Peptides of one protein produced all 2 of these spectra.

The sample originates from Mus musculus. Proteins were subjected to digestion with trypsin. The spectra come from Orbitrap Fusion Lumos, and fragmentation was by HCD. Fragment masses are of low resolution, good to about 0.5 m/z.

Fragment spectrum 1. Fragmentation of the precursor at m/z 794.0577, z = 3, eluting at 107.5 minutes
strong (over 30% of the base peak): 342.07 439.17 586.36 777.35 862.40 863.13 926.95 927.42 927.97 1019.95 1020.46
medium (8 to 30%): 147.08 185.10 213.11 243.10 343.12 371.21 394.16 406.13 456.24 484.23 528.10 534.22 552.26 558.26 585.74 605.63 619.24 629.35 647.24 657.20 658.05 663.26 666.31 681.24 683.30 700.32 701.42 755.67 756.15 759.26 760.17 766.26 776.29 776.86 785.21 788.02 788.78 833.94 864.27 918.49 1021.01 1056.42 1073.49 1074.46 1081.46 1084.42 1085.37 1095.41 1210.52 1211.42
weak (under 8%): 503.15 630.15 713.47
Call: DPEWEGGREPGPPLYAAPSNLK
Match probability: 99%
Fragment annotation: 147.08 (y1); 558.26 (y5); 629.35 (y6); 700.32 (y7); 1073.49 (y10); 585.74 (y11++); 663.26 (y13++); 833.94 (y16++); 862.40 (y17++); 926.95 (y18++); 1020.46 (y19++); 1084.42 (y20++); 213.11 (b2); 342.07 (b3); 528.10 (b4); 657.20 (b5); 1056.42 (b9); 1210.52 (b11); 759.26 (b14++); 243.10 (y2-NH3); 683.30 (y7-NH3); 185.10 (a2); 788.02 (parent-H2O+++); 630.15 (y6 iso1); 1074.46 (y10 iso1)

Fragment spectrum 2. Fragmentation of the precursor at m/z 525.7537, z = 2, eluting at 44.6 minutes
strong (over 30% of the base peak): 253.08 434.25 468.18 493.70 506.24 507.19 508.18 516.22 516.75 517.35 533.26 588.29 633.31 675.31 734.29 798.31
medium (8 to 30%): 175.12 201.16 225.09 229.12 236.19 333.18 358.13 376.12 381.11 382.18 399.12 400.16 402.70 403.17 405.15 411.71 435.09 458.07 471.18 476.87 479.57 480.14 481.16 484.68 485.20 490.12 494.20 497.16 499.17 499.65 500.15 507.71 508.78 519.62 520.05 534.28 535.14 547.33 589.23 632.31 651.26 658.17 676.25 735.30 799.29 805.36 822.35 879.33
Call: GNGM(ox)QLTASR
Match probability: 99%
Fragment annotation: 175.12 (y1); 333.18 (y3); 434.25 (y4); 547.33 (y5); 675.31 (y6); 822.35 (y7); 411.71 (y7++); 879.33 (y8); 229.12 (b3); 376.12 (b4); 805.36 (y7-NH3); 358.13 (b4-H2O); 201.16 (a3); 516.75 (parent-H2O++); 435.09 (y4 iso1); 676.25 (y6 iso1)

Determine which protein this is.
Embryonal Fyn-associated substrate (Efs, Q64355).

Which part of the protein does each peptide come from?
GNGMQLTASR (133-142), DPEWEGGREPGPPLYAAPSNLK (203-224).

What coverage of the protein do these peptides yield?
The peptides cover 32 of the 560 residues, i.e. 6%.